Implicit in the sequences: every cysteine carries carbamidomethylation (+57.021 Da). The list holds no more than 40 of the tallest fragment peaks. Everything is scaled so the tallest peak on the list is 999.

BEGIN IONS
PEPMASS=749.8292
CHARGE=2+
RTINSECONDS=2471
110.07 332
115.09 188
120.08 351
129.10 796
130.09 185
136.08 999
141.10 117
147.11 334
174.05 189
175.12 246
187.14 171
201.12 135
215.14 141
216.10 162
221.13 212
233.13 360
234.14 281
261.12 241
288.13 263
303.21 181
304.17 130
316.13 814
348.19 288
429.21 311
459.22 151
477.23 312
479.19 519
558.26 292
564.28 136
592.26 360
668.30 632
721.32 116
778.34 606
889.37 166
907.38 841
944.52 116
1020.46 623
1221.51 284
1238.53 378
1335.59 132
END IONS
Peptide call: YPW(diox)IEWDENSK (prob. 0.90)
Modifications: dioxidation on W3 | Chemical formula: C69H91N15O23 | Calculated monoisotopic mass: 1497.6412 Da | Precursor error: +1.7 ppm | Share of listed intensity explained: 71% | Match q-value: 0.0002 | Protein: Small ribosomal subunit protein uS4 (rpsD, A0A0H5BM77) | Position in protein: 163-173 | Organism: Prevotella intermedia | Precursor neutral mass: 1497.644 Da | Residues whose order the peaks leave open: I4-E5
Fragment ions:
ion	m/z
imm(Y)	136.08
int(PW(diox))	316.13
y1-H2O	129.10
y10(2+)	668.30
y8	1020.46
y6	778.34
b3	479.19
y9	1238.53
a2	233.13
y5	592.26
y1	147.11
y4	477.23
int(PW(diox)I)	429.21
int(PW(diox)IE)	558.26
y3	348.19
y9-NH3	1221.51
y2	234.14
int(PW(diox)-CO)	288.13
b2	261.12
y1-NH3	130.09
y4-H2O	459.22
y10	1335.59
b5	721.32

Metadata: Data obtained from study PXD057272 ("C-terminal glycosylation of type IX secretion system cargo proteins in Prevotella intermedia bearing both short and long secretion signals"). The biological material was derived from Prevotella intermedia ATCC 25611 = DSM 20706. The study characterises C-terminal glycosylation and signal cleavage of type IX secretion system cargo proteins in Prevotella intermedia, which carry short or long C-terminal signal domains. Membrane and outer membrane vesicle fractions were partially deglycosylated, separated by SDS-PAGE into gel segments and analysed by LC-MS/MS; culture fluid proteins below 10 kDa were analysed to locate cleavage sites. Experimental condition: strain: ATCC 25611; medium: brain-heart infusion and tryptic soy broth with hemin, vitamin K and cysteine; time: 24 h growth. Protease for the digest: trypsin. The mass spectrometer was Orbitrap Fusion Lumos.